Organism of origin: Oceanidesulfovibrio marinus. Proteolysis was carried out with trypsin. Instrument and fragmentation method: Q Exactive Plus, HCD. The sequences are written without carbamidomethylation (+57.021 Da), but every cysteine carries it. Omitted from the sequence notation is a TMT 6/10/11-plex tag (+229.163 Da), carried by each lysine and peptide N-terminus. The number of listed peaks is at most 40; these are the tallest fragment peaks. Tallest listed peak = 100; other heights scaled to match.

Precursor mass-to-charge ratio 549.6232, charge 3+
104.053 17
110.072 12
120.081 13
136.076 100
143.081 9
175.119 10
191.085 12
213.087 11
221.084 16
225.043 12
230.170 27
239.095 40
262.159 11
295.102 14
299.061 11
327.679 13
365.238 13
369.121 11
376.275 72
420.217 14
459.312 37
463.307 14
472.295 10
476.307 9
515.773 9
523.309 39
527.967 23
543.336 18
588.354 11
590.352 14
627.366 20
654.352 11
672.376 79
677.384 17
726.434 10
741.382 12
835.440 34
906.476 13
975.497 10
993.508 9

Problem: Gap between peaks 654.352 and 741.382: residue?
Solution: The spacing of 87.030 matches serine (S), whose residue mass is 87.032.

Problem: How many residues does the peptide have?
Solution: A total of 10 residues.

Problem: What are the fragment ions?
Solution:
104.053	M immonium
136.076	Y immonium
230.170	tag ion
262.159	y2++
327.679	y3++
376.275	y1
459.312	y2-CH4SO
472.295	b2
523.309	y2
543.336	b3
590.352	y3-CH4SO
654.352	y3
672.376	b4
677.384	y4-CH4SO
741.382	y4
835.440	b5
906.476	b6
993.508	b7

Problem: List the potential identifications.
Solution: ELAEYASMM[Oxidation]K
Posterior probability: 0.99
Alternative assignments: none in contention

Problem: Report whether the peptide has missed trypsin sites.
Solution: Count: 0.

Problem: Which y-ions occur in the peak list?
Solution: y1, y2, y3 and y4.

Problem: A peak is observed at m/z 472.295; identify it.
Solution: The ion at m/z 472.295 is b2, corresponding to the first 2 residues (EL), charge 1+.